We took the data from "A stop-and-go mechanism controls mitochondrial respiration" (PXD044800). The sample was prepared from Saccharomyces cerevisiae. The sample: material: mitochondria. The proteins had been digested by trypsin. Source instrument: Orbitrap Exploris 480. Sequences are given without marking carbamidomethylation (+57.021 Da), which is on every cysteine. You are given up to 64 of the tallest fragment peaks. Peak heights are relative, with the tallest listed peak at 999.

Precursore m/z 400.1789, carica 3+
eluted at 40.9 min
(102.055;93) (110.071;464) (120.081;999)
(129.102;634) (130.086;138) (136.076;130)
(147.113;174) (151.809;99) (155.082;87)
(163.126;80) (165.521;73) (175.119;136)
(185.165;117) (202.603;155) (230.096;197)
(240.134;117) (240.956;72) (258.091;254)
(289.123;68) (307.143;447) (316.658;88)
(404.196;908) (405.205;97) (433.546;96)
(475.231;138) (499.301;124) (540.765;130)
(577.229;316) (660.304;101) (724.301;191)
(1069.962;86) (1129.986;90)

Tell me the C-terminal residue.
Residue: lysine (K).

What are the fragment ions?
102.06 immonium E; 120.08 immonium F; 129.10 y1-H2O; 130.09 y1-NH3; 147.11 y1; 202.60 y3(2+); 230.10 internal PC-CO; 258.09 internal PC; 289.12 b5(2+); 307.14 y2; 404.20 y3; 475.23 y4; 577.23 b5; 724.30 b6

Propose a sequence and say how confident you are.
1) M[+15.9949]KGEDFAPCK	firm, 99%